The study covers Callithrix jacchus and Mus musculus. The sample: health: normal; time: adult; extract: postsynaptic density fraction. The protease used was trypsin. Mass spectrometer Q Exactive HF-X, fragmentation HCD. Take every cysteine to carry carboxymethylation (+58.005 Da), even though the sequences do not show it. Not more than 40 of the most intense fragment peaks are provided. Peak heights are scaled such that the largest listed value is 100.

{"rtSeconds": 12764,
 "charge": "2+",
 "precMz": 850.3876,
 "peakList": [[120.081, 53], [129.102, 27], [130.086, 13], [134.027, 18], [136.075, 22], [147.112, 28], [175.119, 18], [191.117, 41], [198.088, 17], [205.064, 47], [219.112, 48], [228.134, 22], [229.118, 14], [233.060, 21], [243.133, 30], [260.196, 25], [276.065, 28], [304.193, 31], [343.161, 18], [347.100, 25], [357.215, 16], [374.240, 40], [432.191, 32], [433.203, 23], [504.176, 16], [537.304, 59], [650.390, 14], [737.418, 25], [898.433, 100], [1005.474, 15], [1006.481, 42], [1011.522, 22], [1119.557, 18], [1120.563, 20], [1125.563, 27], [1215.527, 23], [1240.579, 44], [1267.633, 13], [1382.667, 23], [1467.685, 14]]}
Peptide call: ACGGLDNICSIYNLK
Est. probability: 99%
Mods: only the fixed ones
Formula: C71H114N18O26S2
Monoisotopic mass: 1698.7593 Da
Bonds covered: 12 of 14
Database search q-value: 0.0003
Measured neutral mass: 1698.761 Da
Termini: one end was not made by the enzyme
Order not fixed by the main ion series: A1-C2
Fragment matches:
898.433,y7
537.304,y4
205.064,a2
1240.579,y10
374.240,y3
147.112,y1
276.065,CGG internal
1125.563,y9
129.102,y1-H2O
347.100,b4
260.196,y2
737.418,y6
1011.522,y8
136.075,imm(Y)
228.134,NI internal
233.060,b2
343.161,LDN internal
504.176,DNIC internal
357.215,y3-NH3
229.118,LD internal
650.390,y5
130.086,y1-NH3